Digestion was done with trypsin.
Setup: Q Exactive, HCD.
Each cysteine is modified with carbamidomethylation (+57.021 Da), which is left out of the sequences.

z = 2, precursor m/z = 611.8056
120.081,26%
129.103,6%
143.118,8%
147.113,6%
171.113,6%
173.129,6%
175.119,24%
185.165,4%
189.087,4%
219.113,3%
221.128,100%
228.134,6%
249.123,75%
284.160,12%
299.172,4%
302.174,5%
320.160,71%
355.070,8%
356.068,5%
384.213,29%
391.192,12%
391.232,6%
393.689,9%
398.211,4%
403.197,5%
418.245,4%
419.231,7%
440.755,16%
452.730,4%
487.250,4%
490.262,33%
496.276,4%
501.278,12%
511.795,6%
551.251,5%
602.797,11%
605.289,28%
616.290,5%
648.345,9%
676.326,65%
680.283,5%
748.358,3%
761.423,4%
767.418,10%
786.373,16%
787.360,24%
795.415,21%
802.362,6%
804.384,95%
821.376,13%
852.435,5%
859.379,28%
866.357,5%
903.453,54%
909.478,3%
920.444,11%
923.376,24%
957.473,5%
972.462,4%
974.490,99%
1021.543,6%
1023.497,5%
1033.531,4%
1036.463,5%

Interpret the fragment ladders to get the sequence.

Precursor neutral mass is 1221.597 Da (m/z 611.8056, charge state 2+).

We read the y series from the C-terminus, starting from water plus a proton (19.018):
y1 175.119: +156.101 = R
y3 391.192: +216.073 = a mass that would fit D + T, or E + S
y4 490.262: +99.070 = V
y5 605.289: +115.027 = D
y6 676.326: +71.037 = A
y7 804.384: +128.058 = Q
y8 903.453: +99.069 = V
y9 974.490: +71.037 = A
From the last y ion to the whole peptide (MH+): 248.11 = a mass that would fit F + T

From the N-terminus, the b series, with one proton (1.007) as its origin:
b2 249.123: +248.116 = a mass that would fit F + T
b3 320.160: +71.037 = A
b4 419.231: +99.071 = V

Putting the steps together: [248.116 Da]AVQADV[216.073 Da]R. This is not a full sequence.

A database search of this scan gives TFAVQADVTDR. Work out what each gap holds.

248.116: TF, 248.116 by calculation
216.073: TD, 216.075 by calculation
Calculated mass 1221.599 Da; observed 1221.597 Da.

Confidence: very high, 99%
Matched peaks: 120.081 imm. F | 143.118 internal-AV-CO | 171.113 internal-AV | 175.119 y1 | 219.113 internal-FA | 221.128 a2 | 228.134 internal-VQ | 249.123 b2 | 299.172 internal-AVQ | 320.160 b3 | 391.192 y3 | 391.232 a4 | 393.689 y7-H2O^2 | 419.231 b4 | 490.262 y4 | 602.797 parent-H2O^2 | 605.289 y5 | 676.326 y6 | 786.373 y7-H2O | 787.360 y7-NH3 | 804.384 y7 | 903.453 y8 | 974.490 y9